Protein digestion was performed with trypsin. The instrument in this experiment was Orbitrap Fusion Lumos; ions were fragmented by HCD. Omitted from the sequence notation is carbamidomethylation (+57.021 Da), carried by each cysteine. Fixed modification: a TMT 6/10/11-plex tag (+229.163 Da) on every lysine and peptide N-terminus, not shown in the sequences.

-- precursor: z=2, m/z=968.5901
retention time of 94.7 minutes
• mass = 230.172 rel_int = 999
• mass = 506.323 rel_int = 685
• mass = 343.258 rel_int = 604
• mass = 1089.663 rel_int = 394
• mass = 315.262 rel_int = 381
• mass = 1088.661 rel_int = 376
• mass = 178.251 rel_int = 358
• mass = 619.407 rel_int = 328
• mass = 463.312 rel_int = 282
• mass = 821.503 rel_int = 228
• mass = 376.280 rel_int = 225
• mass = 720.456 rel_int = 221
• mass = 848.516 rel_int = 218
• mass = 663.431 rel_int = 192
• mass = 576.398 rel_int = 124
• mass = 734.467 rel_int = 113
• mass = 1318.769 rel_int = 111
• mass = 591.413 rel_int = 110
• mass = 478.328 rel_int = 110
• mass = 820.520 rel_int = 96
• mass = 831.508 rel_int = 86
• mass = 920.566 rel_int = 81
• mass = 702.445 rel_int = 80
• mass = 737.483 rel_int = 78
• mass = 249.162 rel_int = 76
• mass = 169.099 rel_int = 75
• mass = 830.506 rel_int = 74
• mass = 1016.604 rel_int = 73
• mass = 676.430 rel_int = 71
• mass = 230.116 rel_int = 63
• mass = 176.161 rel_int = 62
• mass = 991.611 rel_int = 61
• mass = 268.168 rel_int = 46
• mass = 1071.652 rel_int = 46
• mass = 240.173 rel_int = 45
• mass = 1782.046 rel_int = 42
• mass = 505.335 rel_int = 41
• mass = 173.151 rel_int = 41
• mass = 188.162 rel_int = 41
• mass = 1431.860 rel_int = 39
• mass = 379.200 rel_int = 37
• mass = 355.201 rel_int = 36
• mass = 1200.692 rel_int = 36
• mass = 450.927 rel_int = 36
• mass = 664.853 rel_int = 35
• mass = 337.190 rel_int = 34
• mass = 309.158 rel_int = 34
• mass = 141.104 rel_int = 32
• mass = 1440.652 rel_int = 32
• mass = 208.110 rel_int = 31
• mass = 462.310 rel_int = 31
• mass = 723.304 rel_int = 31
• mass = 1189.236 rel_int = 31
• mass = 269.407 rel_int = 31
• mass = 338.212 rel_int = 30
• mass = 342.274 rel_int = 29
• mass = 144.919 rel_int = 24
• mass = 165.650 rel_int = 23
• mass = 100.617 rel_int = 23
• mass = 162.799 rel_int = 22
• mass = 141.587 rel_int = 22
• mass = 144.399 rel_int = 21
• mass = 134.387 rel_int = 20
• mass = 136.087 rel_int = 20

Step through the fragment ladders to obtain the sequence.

From precursor m/z 968.5901 and charge 2+, the neutral mass comes to 1935.166 Da.

The y ions, taken from the C-terminus, build up from water plus a proton (19.018):
y1 376.280: +357.262 = K(+229.16)
y2 463.312: +87.032 = S
y3 576.398: +113.086 = L/I
y4 663.431: +87.033 = S
y5 734.467: +71.036 = A
y6 821.503: +87.036 = S
y7 920.566: +99.063 = V
y8 991.611: +71.045 = A
y9 1088.661: +97.050 = P
Last y -> MH+ (whole peptide): 847.51 = an open gap

Series: b; read from: N-terminus; start: a proton (1.007):
b1 343.258: +342.251 = L/I with the terminal +229.16
b2 506.323: +163.065 = Y
b3 619.407: +113.084 = L/I
b4 720.456: +101.049 = T
b5 848.516: +128.060 = Q
b7 1016.604: +168.088 = a gap that may be A + P (this step gives no order)

The match is the peptide IYITQPAVSASISK. Its calculated mass is 1935.145 Da. These steps cannot tell L from I.

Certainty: 99%
Fragment assignments: {"y1": 376.280, "y2": 463.312, "y3": 576.398, "y4": 663.431, "y5": 734.467, "y6": 821.503, "y7": 920.566, "y8": 991.611, "y9": 1088.661, "b1": 343.258, "b2": 506.323, "b3": 619.407, "b4": 720.456, "b5": 848.516, "b7": 1016.604, "b4-H2O": 702.445, "b5-H2O": 830.506, "a1": 315.262, "a2": 478.328, "a3": 591.413, "a5": 820.520, "int. PA-CO": 141.104, "int. PA": 169.099, "int. TQ": 230.116, "int. PAV": 268.168, "int. PAVS": 355.201, "tag ion": 230.172, "y9 isotope": 1089.663}